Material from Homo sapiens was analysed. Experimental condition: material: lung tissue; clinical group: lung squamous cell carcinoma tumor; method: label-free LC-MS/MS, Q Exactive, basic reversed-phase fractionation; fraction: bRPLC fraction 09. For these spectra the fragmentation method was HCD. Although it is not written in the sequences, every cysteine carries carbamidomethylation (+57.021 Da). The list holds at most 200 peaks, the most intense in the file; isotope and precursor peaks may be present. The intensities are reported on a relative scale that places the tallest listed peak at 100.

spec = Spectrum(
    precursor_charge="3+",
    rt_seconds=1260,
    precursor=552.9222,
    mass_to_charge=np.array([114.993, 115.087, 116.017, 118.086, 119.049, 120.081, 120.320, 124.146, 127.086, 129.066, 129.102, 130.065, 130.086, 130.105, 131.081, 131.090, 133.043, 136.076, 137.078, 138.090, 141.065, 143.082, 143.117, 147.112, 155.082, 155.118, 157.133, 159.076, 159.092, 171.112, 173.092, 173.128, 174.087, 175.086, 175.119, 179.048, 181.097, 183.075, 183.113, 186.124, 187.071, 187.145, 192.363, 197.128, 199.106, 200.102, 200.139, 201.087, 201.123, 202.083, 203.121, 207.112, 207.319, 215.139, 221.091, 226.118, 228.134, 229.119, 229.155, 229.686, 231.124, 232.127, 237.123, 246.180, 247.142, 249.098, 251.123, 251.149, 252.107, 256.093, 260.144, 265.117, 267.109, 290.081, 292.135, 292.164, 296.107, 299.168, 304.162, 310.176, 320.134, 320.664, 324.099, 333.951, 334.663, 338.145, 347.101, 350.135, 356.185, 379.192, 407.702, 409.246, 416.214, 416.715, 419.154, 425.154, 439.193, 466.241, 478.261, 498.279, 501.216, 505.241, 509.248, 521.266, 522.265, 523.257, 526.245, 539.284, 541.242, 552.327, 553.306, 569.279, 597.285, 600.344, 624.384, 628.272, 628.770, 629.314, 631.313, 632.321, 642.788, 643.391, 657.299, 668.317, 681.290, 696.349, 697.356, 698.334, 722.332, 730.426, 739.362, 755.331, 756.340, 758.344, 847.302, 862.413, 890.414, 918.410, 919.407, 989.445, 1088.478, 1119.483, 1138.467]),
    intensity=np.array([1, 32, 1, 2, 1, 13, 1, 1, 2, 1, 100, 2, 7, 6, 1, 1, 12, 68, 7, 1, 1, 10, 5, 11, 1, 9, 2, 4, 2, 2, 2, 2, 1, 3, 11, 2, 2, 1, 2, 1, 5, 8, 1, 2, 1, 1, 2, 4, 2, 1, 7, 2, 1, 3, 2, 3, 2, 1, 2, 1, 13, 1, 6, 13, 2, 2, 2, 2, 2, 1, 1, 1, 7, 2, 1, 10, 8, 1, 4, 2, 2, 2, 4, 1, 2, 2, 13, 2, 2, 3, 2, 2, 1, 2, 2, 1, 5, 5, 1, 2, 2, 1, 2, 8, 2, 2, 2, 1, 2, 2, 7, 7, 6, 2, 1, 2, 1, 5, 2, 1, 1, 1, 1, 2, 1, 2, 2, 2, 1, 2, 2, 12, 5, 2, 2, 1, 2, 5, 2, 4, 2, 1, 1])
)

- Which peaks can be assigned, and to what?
  - 118.086: y1 +V
- 246.180: y2 +K
- 409.246: y3 +Y
- 569.279: y4 +C
- 755.331: y6 +GE
- 918.410: y7 +Y
- 989.445: y8 +A
- 628.272: y10²⁺ +HE
- 143.082: b1 +[Carbamyl]-V
- 539.284: b4 +MKH
- 668.317: b5 +E
- 334.663: b5²⁺
- 739.362: b6 +A
- 1088.478: b9 +YGE
- 229.155: y2-NH3
- 681.290: y5-NH3
- 521.266: b4-H2O
- 722.332: b6-NH3
- 115.087: a1
- 320.134: internal HEA-H2O
- 338.145: internal HEA
- 347.101: internal GEC
- 350.135: internal YGE
- 466.241: internal KHEA
- 526.245: internal MKHE
- 133.043: imm C(cam)
- 136.076: imm Y
- 137.078: imm Y+i
- 522.265: b4-H2O+i
- 628.770: y10²⁺+i
- 756.340: y6+i
- 919.407: y7+i

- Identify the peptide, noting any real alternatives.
  - [Carbamyl]-VMKHEAYGECYKV: 99%

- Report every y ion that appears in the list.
  y1, y2, y3, y4, y6, y7, y8 and y10.

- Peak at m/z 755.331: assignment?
  The identity of the m/z 755.331 peak is y6: the last 6 residues (GECYKV), charge 1+.

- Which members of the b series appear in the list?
  b1, b4, b5, b6 and b9.

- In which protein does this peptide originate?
  Collagen alpha-2(VI) chain (COL6A2, P12110), residues 237 to 249.